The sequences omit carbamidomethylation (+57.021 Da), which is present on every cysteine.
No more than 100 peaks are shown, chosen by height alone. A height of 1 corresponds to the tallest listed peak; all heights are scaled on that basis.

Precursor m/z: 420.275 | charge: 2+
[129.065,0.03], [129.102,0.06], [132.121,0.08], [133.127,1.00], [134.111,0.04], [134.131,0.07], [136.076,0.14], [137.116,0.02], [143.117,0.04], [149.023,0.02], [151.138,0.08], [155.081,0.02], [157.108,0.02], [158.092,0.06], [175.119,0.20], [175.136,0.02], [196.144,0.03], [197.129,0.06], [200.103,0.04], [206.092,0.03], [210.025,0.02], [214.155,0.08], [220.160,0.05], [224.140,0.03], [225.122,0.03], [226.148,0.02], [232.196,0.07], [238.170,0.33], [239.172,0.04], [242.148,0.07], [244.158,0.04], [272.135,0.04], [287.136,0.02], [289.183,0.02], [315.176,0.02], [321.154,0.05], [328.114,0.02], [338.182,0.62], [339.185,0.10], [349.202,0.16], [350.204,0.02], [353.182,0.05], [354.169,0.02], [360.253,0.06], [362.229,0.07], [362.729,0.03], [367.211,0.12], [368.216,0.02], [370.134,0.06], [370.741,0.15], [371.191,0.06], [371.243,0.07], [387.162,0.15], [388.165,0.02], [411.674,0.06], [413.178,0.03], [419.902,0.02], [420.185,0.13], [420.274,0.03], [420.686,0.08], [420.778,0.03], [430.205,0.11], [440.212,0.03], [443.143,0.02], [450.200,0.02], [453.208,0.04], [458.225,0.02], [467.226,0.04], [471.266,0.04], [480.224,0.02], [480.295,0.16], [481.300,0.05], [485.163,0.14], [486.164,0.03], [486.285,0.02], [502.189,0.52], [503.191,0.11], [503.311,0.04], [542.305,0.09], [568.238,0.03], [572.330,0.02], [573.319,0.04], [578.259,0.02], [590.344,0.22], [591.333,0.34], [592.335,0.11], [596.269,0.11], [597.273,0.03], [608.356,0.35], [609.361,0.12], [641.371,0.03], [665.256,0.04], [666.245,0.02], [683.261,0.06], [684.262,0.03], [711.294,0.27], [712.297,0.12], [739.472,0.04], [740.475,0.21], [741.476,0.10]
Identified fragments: 151.138 [y1], 238.170 [y2], 367.211 [y3], 480.295 [y4], 608.356 [y6], 232.196 [b2], 360.253 [b4], 133.127 [y1-H2O], 134.111 [y1-NH3], 220.160 [y2-H2O], 349.202 [y3-H2O], 590.344 [y6-H2O], 591.333 [y6-NH3], 420.274 [precursor++], 242.148 [internal GAL], 371.191 [internal GALE], 134.131 [y1-H2O iso1], 239.172 [y2 iso1], 350.204 [y3-H2O iso1], 368.216 [y3 iso1], 420.778 [precursor++ iso1], 481.300 [y4 iso1], 592.335 [y6-NH3 iso1], 609.361 [y6 iso1]
What it could be:
- K[+4.0251]VGALESK[+4.0251] - 55%
- VK[+4.0251]GALESK[+4.0251] - 45%
The order of two neighbouring residues is in doubt.
Measured neutral mass: 838.535 Da

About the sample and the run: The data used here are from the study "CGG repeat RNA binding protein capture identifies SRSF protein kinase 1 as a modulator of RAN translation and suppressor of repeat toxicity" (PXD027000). Biological source: Homo sapiens. Conditions of this sample: strain: HEK293T; material: cells; extract: FLAG pull-down of PP7-tagged RNA. Cleavage enzyme: trypsin. Instrument: Orbitrap Fusion, HCD.